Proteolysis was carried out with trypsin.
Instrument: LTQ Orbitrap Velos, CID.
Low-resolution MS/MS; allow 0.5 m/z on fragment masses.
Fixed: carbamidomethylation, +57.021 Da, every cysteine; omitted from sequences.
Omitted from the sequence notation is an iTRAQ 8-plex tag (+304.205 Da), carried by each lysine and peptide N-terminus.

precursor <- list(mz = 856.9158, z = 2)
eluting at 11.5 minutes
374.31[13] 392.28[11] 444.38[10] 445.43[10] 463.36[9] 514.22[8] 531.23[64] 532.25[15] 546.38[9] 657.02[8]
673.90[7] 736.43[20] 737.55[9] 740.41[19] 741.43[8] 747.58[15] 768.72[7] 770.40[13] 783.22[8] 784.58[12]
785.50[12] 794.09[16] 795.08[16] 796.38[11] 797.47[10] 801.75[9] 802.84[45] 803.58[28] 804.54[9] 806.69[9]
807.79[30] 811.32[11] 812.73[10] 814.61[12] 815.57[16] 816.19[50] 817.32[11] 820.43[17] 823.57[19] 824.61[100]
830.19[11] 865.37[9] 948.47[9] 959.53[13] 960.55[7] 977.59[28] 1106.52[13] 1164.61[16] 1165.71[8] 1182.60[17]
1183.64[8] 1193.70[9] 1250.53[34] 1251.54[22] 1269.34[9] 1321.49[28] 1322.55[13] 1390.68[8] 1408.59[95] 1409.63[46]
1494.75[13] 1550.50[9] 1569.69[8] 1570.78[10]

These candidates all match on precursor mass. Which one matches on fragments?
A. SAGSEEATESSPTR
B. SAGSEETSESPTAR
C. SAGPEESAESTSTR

Choice B, SAGSEETSESPTAR.

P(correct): 0.99
Annotated peaks: 531.23 = y5 | 1250.53 = y12 | 1321.49 = y13 | 977.59 = y9 | 736.43 = b5 | 1182.60 = b9 | 1164.61 = b9-H2O | 747.58 = y7 | 532.25 = y5 M+1 | 1322.55 = y13 M+1 | 374.31 = y7^2 | 1106.52 = y10 | 959.53 = y9-H2O | 392.28 = b1 | 445.43 = b2-H2O | 444.38 = y4 | 1193.70 = y11 | 737.55 = b5 M+1 | 463.36 = b2 | 865.37 = b6 | 948.47 = b7-H2O | 1183.64 = b9 M+1 | 514.22 = y5-NH3 | 1165.71 = b9-H2O M+1